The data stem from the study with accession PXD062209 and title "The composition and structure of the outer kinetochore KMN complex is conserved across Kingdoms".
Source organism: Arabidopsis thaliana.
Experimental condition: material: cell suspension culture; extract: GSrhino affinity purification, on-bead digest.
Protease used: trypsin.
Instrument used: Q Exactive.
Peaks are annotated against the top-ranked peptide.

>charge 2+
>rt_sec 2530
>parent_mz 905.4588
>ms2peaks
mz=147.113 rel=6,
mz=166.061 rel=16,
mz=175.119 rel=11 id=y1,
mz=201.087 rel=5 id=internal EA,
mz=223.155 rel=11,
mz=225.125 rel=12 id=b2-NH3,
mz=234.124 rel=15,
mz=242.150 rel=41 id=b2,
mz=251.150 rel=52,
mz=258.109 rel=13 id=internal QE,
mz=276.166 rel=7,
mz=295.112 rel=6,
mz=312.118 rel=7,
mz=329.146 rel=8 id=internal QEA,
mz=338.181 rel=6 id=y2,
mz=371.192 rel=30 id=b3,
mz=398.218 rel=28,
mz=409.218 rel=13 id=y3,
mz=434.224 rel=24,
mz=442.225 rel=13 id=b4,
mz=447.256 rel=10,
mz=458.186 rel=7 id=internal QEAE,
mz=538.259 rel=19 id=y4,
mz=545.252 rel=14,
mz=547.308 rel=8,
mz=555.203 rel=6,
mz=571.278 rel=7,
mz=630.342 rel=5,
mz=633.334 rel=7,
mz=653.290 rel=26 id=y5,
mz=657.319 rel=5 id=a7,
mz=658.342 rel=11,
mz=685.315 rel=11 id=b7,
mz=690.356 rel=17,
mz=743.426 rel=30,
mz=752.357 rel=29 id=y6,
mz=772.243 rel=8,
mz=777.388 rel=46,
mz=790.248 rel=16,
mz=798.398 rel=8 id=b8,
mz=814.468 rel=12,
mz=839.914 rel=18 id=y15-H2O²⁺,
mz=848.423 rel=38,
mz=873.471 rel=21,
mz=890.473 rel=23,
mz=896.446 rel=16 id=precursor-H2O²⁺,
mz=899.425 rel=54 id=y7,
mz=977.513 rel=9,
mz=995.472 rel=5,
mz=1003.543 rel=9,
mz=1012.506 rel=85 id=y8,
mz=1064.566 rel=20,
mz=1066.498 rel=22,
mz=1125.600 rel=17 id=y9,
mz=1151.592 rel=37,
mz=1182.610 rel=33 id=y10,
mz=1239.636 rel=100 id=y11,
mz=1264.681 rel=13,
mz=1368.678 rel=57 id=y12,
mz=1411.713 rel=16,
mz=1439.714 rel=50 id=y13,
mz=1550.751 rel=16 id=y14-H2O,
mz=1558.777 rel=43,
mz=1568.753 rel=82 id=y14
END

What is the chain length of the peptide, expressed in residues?
Length: 16 residues.

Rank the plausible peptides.
1. IQEAEGGILFVDEAYR - 99%
Further peaks fit a co-eluting peptide: IHFM(+15.99)LSSYAPVISAEK [z=2] - 147.113 [y1] | 251.150 [b2] | 398.218 [b3] | 434.224 [y4] | 545.252 [b4] | 547.308 [y5] | 658.342 [b5] | 743.426 [y7] | 814.468 [y8] | 1064.566 [y10] | 1066.498 [b9] | 1151.592 [y11] | 1264.681 [y12] | 1411.713 [y13] | 1558.777 [y14]